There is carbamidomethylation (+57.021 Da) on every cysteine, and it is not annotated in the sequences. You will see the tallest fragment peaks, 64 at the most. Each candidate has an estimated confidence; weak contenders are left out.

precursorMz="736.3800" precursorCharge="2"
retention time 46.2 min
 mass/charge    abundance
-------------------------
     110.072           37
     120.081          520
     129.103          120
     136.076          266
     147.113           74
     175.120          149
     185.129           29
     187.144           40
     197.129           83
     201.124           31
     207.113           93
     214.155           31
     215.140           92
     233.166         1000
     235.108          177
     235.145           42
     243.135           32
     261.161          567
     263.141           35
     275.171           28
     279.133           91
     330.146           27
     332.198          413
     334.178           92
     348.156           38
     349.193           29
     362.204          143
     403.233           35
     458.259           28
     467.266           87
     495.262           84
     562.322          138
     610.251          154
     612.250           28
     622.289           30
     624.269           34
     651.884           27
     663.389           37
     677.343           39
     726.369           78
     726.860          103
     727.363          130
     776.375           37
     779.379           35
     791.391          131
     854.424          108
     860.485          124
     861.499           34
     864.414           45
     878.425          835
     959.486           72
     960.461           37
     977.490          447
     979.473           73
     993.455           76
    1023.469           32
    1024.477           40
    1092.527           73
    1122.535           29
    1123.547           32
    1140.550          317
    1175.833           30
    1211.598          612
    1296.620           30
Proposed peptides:
- FIAYVSNDSLNTK, 0.99
Modified residues: none
Elemental formula: C66H102N16O22
Calculated mass: 1470.7355 Da
Mass error: +6.8 ppm
Taxon: Homo sapiens
Observed mass: 1470.745 Da
Peak labels:
120.081 → imm(F)
129.103 → y(1)-H2O
136.076 → imm(Y)
147.113 → y(1)
185.129 → internal-IA
201.124 → internal-SL
207.113 → internal-AY-CO
233.166 → a(2)
235.108 → internal-AY
235.145 → internal-YV-CO
261.161 → b(2)
263.141 → internal-YV
332.198 → b(3)
334.178 → internal-AYV
362.204 → y(3)
458.259 → y(4)-NH3
467.266 → a(4)
495.262 → b(4)
562.322 → y(5)
677.343 → y(6)
791.391 → y(7)
878.425 → y(8)
959.486 → y(9)-H2O
960.461 → y(9)-NH3
977.490 → y(9)
1140.550 → y(10)
1211.598 → y(11)

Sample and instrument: The origin of the sample is Homo sapiens. Fragmentation: HCD.